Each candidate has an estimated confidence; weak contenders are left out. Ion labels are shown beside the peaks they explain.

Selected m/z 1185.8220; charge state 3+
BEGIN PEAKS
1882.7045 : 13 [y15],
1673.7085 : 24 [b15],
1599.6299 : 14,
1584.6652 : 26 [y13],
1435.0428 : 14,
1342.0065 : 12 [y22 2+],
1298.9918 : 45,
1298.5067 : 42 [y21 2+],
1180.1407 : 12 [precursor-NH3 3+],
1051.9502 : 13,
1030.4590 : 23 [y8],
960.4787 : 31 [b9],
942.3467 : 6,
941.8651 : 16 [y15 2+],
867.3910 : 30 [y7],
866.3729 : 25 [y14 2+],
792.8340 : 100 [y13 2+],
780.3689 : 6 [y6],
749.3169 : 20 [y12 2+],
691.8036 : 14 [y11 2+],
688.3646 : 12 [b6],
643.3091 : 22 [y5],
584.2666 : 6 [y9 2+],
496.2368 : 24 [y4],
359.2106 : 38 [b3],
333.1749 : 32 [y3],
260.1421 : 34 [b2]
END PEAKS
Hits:
- MKVSLEANSPEDEQDC[+47.9847]FSDNTHYSHFYDAK (90%)
Modifications: trioxidation on C16 | Elemental formula: C150H215N39O58S2 | Mass error: -2.0 ppm | Intensity explained: 86% | Backbone bonds with an ion: 17 of 29 | Protein match: Imelysin-like domain-containing protein (PP_0913, Q88PD7) | Location: 302-331 | Organism: Pseudomonas putida | Precursor neutral mass: 3554.444 Da | Stretches of unproven order: M1-K2, S4-E6, A7-N8, P10-D15, N20-T21, D28-K30

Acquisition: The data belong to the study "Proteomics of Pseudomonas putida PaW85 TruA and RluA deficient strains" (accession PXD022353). This sample is of Pseudomonas putida KT2440 origin. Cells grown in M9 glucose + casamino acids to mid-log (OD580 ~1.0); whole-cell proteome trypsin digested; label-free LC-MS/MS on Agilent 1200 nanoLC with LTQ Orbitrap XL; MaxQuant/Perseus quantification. The sample: strain: PaW85 (KT2440 isogenic); material: whole cells; genotype: rluA deletion; medium: M9 glucose + casamino acids; time: mid-log phase. enzyme=trypsin. The instrument was LTQ Orbitrap XL.